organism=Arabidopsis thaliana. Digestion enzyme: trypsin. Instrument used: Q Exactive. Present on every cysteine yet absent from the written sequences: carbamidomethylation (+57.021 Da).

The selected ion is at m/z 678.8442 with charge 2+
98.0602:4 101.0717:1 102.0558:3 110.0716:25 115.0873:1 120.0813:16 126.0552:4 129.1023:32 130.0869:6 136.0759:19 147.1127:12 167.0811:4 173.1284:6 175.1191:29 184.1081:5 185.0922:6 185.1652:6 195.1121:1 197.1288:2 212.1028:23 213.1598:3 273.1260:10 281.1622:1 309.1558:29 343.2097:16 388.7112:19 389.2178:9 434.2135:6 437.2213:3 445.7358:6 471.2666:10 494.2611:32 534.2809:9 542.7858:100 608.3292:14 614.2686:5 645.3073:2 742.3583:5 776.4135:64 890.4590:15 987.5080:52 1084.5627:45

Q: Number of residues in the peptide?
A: Peptide length = 12 residues.

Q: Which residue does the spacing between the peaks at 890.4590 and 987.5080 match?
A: A residue mass of 97.0528, that of proline (P), matches the observed gap of 97.0490.

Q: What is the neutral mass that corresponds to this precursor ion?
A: Using (m/z − 1.00728) × 2, the mass is 1355.674 Da.

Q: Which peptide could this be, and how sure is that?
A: (ac)-MVPPNPAHQPAR
Conf.: 99%
Other candidates: nothing close

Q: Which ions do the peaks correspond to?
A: 101.0717 Q immonium, 110.0716 H immonium, 175.1191 y1, 184.1081 internal-PN-28, 195.1121 internal-PP, 197.1288 internal-VP, 212.1028 internal-PN, 273.1260 b2, 309.1558 internal-PPN, 343.2097 y3, 388.7112 y7^2+, 434.2135 internal-PAHQ, 437.2213 y8-17^2+, 445.7358 y8^2+, 471.2666 y4, 494.2611 y9^2+, 534.2809 y10-17^2+, 542.7858 y10^2+, 608.3292 y5, 645.3073 internal-PNPAHQ, 776.4135 y7, 890.4590 y8, 987.5080 y9, 1084.5627 y10